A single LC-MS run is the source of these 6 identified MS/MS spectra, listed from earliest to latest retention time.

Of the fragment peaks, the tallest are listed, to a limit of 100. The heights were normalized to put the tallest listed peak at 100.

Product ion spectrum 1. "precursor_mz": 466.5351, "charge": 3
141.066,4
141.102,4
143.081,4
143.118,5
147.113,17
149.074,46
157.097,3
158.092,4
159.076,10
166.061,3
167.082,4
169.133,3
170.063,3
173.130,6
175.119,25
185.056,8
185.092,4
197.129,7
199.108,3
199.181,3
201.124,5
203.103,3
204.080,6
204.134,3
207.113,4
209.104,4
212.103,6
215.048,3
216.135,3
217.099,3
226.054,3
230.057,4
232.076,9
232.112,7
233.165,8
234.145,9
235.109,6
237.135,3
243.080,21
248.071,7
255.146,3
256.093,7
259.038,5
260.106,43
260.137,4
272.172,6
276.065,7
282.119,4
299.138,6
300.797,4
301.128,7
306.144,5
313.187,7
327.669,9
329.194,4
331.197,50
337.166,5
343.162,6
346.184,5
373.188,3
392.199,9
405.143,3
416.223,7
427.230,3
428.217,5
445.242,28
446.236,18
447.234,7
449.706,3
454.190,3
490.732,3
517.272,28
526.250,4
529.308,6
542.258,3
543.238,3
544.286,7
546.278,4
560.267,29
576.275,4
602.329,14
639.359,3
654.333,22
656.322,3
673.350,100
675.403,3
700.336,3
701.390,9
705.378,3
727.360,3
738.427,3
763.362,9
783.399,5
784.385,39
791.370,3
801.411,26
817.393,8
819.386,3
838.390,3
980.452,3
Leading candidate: DC[Carbamidomethyl]AAYYHASSPR
Confidence: 99%
Alternative assignments: n/a
Matched peaks: y1-17 (158.092), y1 (175.119), a2 (248.071), y2-17 (255.146), y2 (272.172), b2 (276.065), y6^2+ (327.669), y4 (446.236), y8^2+ (490.732), y5 (517.272), y9^2+ (526.250), y6 (654.333), y7 (817.393), y8 (980.452)
Probably mixed in: MQLDNPSK/2 at m/z 466.73, with y1 (147.113), y2 (234.145), b2 (260.106), y3 (331.197), b3 (373.188), y4 (445.242), y5 (560.267), y6 (673.350), y7 (801.411)

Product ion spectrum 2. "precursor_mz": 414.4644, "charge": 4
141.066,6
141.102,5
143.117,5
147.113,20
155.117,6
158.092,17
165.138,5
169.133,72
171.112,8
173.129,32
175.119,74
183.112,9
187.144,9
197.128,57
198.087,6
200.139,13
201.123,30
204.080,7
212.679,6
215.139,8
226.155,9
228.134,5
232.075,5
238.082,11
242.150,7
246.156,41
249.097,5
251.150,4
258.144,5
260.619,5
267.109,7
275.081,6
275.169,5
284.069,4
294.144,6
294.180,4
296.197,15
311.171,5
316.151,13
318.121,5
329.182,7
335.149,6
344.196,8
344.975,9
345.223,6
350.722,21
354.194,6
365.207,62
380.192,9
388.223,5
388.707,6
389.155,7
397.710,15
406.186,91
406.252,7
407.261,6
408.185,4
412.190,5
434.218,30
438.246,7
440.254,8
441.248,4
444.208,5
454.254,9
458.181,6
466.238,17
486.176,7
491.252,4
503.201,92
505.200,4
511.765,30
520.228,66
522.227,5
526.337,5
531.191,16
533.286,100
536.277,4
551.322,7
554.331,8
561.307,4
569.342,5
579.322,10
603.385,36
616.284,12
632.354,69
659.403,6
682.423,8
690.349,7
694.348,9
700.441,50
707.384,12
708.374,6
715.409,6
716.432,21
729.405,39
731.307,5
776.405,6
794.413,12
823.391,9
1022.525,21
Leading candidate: AKEHLQSLDINC[Carbamidomethyl]AR
Confidence: 99%
Alternative assignments: n/a
Matched peaks: y1-17 (158.092), y1 (175.119), b2-17 (183.112), b2 (200.139), y2 (246.156), y4^2+ (260.619), b3-18 (311.171), internal-SLD (316.151), b3 (329.182), b6^2+ (354.194), internal-EHL (380.192), b7-18^2+ (388.707), y3-17 (389.155), b7^2+ (397.710), y3 (406.186), a4 (438.246), internal-QSLD (444.208), b8^2+ (454.254), b4 (466.238), y4-17 (503.201), b9^2+ (511.765), y4 (520.228), b5-18 (561.307), b5 (579.322), y5-17 (616.284), b6-17 (690.349), b6 (707.384), y6-17 (731.307), b7-18 (776.405), b7 (794.413), b9 (1022.525)

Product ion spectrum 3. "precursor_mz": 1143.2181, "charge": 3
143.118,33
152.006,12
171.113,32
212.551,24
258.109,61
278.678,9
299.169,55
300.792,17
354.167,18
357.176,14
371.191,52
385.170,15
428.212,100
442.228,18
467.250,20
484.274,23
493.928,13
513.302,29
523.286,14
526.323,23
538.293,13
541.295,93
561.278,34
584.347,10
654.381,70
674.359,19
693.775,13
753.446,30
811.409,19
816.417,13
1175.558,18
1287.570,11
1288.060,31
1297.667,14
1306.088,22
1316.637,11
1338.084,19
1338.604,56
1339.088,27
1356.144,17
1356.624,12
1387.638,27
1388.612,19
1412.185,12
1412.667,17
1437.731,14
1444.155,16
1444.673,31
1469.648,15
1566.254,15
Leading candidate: AVQELLVTC[Carbamidomethyl]GEDTADRPEM[Oxidation]PIFQHIGYGHK
Confidence: 90%
Alternative assignments: n/a
Matched peaks: a2 (143.118), b2 (171.113), internal-QE (258.109), b3 (299.169), internal-VQE (357.176), internal-QEL (371.191), b4 (428.212), internal-QELL (484.274), a5 (513.302), b5-18 (523.286), b5 (541.295), y5 (561.278), b6 (654.381), y6 (674.359), b7 (753.446), y7 (811.409), y22^2+ (1287.570), y23-64^2+ (1306.088), y23^2+ (1338.084), y24^2+ (1387.638), y25^2+ (1444.155)

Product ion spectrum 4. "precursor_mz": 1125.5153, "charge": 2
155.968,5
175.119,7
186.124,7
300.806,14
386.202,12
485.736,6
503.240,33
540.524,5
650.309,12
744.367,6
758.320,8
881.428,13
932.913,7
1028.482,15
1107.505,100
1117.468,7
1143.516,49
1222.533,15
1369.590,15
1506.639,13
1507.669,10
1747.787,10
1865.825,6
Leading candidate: GKEAPFNHFDPSC[Carbamidomethyl]LFPAC[Carbamidomethyl]R
Confidence: 99%
Alternative assignments: n/a
Matched peaks: y1 (175.119), b2 (186.124), b4 (386.202), y4 (503.240), y5 (650.309), b7 (744.367), internal-PFNHFD (758.320), b8 (881.428), y15^2+ (932.913), b9 (1028.482), y9 (1107.505), b10 (1143.516), y10 (1222.533), y11 (1369.590), y12 (1506.639), b15 (1747.787)

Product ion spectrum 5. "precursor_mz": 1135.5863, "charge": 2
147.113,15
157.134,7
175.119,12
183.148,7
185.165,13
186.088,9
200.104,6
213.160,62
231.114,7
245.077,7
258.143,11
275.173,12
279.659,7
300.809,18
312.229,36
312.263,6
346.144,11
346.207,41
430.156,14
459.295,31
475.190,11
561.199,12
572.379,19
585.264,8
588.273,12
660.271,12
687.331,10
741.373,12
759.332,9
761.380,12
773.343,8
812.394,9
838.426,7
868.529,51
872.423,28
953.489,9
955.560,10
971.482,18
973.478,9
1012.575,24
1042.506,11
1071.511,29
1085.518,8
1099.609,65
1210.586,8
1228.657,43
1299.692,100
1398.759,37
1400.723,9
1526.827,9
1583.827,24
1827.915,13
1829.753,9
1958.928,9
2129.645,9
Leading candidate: VLVMDEGQVAESGSPAQLLAQK
Confidence: 99%
Alternative assignments: n/a
Matched peaks: y1 (147.113), a2 (185.165), internal-GQ (186.088), internal-AQ (200.104), b2 (213.160), internal-DE (245.077), y2-17 (258.143), y2 (275.173), b3 (312.229), internal-VMD (346.144), y3 (346.207), internal-DEGQ (430.156), y4 (459.295), internal-VMDE (475.190), y5 (572.379), b6 (687.331), y8 (868.529), b8 (872.423), b9-18 (953.489), y9 (955.560), b9 (971.482), y10 (1012.575), b10 (1042.506), y11 (1099.609), y12 (1228.657), y13 (1299.692), y14 (1398.759), y15 (1526.827), y16 (1583.827), y18 (1827.915), y19 (1958.928)

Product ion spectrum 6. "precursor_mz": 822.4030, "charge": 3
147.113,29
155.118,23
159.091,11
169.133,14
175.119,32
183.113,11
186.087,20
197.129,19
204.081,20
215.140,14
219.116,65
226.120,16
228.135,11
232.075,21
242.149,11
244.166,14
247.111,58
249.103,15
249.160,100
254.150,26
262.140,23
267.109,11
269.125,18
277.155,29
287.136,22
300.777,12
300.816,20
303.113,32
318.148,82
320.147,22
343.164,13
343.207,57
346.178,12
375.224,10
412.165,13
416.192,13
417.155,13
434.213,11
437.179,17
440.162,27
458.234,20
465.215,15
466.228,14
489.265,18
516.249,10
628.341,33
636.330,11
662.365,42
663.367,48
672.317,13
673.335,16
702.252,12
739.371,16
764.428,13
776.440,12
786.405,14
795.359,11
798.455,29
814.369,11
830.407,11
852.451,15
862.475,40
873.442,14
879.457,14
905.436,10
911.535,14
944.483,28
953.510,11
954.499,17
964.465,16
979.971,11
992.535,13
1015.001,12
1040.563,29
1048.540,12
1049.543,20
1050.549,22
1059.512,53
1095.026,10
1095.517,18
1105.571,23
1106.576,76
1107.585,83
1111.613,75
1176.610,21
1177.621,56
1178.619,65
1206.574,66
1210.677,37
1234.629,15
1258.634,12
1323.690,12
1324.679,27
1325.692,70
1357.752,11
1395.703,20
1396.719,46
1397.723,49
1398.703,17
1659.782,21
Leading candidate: YLC[Carbamidomethyl]AANIDFYNQLDKFNIDK
Confidence: 99%
Alternative assignments: n/a
Matched peaks: y1 (147.113), a2 (249.160), y2 (262.140), b2 (277.155), y3 (375.224), b3 (437.179), y4 (489.265), y5 (636.330), y6 (764.428), y13^2+ (830.407), y7 (879.457), b16-18^2+ (979.971), y8 (992.535), y17^2+ (1015.001), y18^2+ (1095.026), y10 (1234.629), y11 (1397.723), y13 (1659.782)

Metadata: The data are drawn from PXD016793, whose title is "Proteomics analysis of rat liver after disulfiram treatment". The sample analysed here came from Rattus norvegicus. Sample conditions: strain: Sprague-Dawley; material: liver; treatment: none (standard diet alone); dose: 0 mg/kg body weight; medium: standard diet; time: 12 weeks. Protease used: trypsin. Spectra were acquired by HCD fragmentation; the instrument was Q Exactive.